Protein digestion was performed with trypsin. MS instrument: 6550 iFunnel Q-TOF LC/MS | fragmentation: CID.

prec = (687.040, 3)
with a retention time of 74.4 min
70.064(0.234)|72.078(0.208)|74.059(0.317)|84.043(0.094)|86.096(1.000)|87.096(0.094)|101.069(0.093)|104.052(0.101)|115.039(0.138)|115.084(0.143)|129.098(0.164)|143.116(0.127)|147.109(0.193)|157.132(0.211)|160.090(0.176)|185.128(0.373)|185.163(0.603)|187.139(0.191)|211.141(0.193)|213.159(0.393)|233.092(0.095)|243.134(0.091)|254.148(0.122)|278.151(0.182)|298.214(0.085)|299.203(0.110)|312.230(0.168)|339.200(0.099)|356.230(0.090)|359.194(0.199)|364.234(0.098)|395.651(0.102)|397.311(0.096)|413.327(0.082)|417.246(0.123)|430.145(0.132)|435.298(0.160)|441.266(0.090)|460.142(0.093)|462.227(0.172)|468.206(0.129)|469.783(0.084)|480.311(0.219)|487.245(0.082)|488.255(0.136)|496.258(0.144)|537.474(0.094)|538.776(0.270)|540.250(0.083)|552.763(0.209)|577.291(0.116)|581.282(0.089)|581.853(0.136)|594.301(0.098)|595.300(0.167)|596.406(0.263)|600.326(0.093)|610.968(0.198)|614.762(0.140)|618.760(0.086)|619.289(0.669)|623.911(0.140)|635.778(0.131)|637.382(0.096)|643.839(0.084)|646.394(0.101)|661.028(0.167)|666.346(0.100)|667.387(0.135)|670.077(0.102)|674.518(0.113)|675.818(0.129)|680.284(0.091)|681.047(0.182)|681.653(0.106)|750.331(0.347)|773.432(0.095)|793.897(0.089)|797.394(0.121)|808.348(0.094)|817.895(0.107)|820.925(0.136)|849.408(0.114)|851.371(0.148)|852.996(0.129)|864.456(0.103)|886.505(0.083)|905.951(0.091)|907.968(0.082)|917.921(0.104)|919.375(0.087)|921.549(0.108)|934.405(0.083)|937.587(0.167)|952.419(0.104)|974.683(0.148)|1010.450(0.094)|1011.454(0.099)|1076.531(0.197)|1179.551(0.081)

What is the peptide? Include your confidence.
LVVLK(+43.01)LNGGLGTTMGC(+57.02)TGPK
Certainty: very likely

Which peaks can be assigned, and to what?
70.064: imm P | 72.078: imm V | 74.059: y1++ | 86.096: imm L/I | 104.052: imm M | 185.163: a2 | 213.159: b2 | 312.230: b3 | 468.206: y9-NH3++ | 552.763: y11-H2O++ | 581.282: y12-H2O++ | 596.406: b5 | 619.289: y6 | 646.394: b13-H2O++ | 675.818: y14++ | 681.047: prec-H2O+++ | 750.331: y7 | 817.895: y16++ | 820.925: b16-NH3++ | 851.371: y8 | 934.405: y9-H2O | 937.587: b9 | 952.419: y9 | 1179.551: y12

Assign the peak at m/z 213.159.
The annotation at m/z 213.159 is b2, which stands for the first 2 residues (LV), charge 1+.

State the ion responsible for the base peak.
Ion: imm L/I. m/z: 86.096. Corresponds to the immonium ion of leucine or isoleucine.